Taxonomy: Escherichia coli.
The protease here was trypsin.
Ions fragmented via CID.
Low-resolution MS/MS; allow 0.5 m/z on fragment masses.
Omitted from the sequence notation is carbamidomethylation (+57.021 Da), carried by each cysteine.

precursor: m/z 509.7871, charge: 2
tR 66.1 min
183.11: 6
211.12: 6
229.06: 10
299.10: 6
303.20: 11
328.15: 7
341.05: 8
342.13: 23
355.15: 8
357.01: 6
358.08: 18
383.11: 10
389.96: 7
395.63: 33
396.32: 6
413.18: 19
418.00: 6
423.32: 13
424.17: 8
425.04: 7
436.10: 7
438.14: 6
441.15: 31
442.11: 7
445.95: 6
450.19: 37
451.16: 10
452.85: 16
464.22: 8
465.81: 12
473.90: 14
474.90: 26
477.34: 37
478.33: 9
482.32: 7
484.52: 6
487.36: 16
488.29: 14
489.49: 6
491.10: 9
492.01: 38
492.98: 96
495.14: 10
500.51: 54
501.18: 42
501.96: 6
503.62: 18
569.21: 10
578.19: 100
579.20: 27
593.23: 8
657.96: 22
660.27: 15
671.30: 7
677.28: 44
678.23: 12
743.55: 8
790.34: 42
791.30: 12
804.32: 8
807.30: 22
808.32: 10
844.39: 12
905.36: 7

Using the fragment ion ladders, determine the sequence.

The 2+ precursor at m/z 509.7871 corresponds to a neutral mass of 1017.560 Da.

Starting from water plus a proton (19.018), the y series reads from the C-terminus:
y2 303.20: +284.18 = a gap that may be F + H, or H + M(+15.99), or K/Q + R (this step gives no order)
y3 450.19: +146.99 = F
y4 578.19: +128.00 = K/Q
y5 677.28: +99.09 = V
y6 790.34: +113.06 = L/I
y7 905.36: +115.02 = D
Remainder from the last y ion to MH+: 113.21 = L/I

b ions read from the N-terminal end; the starting point is a proton (1.007):
b2 229.06: +228.05 = a gap that may be D + L/I, or E + V, or M + P, or N + N (this step gives no order)
b3 342.13: +113.07 = L/I
b4 441.15: +99.02 = V
b5 569.21: +128.06 = K/Q
b7 844.39: +275.18 = a gap that may be C(+57.02) + D, or F + K/Q, or K/Q + M(+15.99) (this step gives no order)
Last b ion to MH+ minus water: 156.17 = R

b 844.39 plus y 303.20 differs from the neutral mass plus two protons by 128.02 = K/Q

Match: LDLVQFQR, calculated mass 1017.561 Da. The mass differences alone cannot distinguish L from I or K from Q.

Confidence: 99%
What each peak is: 211.12 b(2)-18 | 229.06 b(2) | 303.20 y(2) | 342.13 b(3) | 395.63 y(6)^2 | 413.18 a(4) | 441.15 b(4) | 442.11 b(4) 13C | 450.19 y(3) | 451.16 y(3) 13C | 500.51 precursor-18^2 | 569.21 b(5) | 578.19 y(4) | 579.20 y(4) 13C | 660.27 y(5)-17 | 677.28 y(5) | 678.23 y(5) 13C | 790.34 y(6) | 791.30 y(6) 13C | 844.39 b(7) | 905.36 y(7)